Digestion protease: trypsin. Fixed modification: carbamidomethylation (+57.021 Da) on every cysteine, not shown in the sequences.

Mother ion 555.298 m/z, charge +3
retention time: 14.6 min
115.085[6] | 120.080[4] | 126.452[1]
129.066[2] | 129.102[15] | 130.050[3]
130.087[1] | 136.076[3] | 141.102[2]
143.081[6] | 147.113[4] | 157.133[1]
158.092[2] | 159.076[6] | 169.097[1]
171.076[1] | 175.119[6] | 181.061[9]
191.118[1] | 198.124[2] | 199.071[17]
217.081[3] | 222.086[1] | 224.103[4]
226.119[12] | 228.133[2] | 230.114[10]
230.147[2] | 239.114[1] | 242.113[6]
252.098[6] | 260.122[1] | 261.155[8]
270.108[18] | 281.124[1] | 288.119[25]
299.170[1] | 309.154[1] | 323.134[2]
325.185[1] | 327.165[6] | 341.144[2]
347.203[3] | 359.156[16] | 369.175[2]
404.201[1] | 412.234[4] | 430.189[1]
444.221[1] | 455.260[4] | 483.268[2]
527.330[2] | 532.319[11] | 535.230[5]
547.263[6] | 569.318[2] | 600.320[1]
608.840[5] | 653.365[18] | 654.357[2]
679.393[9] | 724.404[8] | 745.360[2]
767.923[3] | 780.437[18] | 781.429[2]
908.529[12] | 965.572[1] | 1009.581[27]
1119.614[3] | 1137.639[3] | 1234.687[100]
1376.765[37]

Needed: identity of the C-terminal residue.
Arginine (R)

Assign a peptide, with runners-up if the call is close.
(ac)-SSAAAPQTKTFGKATR
ID confidence: 0.99

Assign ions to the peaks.
1234.687 (y11) | 1376.765 (y13) | 1009.581 (y9) | 288.119 (b3) | 653.365 (y12++) | 270.108 (b3-H2O) | 780.437 (y7) | 199.071 (b2-H2O) | 359.156 (b4) | 908.529 (y8) | 226.119 (internal PQ) | 532.319 (y5) | 230.114 (internal QT) | 679.393 (y6) | 724.404 (y14++) | 159.076 (internal SA) | 327.165 (internal PQT) | 143.081 (internal AA) | 115.085 (internal AA-CO) | 175.119 (y1) | 608.840 (y11-H2O++) | 455.260 (internal PQTK) | 120.080 (imm(F)) | 1137.639 (y10) | 217.081 (b2) | 1119.614 (y10-H2O) | 347.203 (y3) | 767.923 (y15++) | 130.050 (b1) | 230.147 (internal TK) | 483.268 (y14+++) | 141.102 (internal AP-CO) | 569.318 (y10++) | 158.092 (y1-NH3) | 198.124 (internal PQ-CO) | 341.144 (b4-H2O) | 169.097 (internal AP) | 260.122 (a3) | 430.189 (b5) | 309.154 (internal PQT-H2O)